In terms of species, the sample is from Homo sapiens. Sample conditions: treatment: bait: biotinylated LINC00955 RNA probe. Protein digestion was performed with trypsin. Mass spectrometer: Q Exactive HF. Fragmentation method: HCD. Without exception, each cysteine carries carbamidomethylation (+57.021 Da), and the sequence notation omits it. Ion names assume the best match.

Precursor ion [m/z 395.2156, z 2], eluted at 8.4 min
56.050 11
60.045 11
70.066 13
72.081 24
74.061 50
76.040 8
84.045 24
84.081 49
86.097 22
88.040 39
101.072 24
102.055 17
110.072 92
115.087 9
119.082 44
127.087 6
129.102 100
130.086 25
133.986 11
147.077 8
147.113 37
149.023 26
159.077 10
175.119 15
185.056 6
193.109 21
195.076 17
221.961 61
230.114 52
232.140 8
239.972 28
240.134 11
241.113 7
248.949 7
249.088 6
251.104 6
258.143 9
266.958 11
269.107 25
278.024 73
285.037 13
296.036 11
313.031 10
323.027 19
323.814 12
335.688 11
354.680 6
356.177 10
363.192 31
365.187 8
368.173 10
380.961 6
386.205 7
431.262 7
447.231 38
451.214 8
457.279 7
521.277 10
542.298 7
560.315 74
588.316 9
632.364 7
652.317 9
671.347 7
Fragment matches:
m/z 175.119: y(1)+
m/z 232.140: y(2)+
m/z 447.231: y(4)+
m/z 560.315: y(5)+
m/z 230.114: b(2)+
m/z 671.347: y(6)-NH3+
m/z 335.688: y(6)-H2O++
m/z 74.061: a(1)+
m/z 386.205: parent-H2O++
m/z 60.045: Imm-S
m/z 84.045: Imm-Q-NH3
m/z 86.097: Imm-L/I
m/z 101.072: Imm-Q
Proposed peptide: TQLSQGR
Match probability: 0.95
PTMs: none
Molecular formula: C31H56N12O12
Calculated mass: 788.4141 Da
Precursor error: +3.3 ppm
Intensity explained: 25%
Bonds covered: 4 of 6
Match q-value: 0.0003
Protein: Protein LSM14 homolog A (LSM14A, Q8ND56)
Protein positions: 175-181
Protein's organism: Homo sapiens
Observed mass: 788.417 Da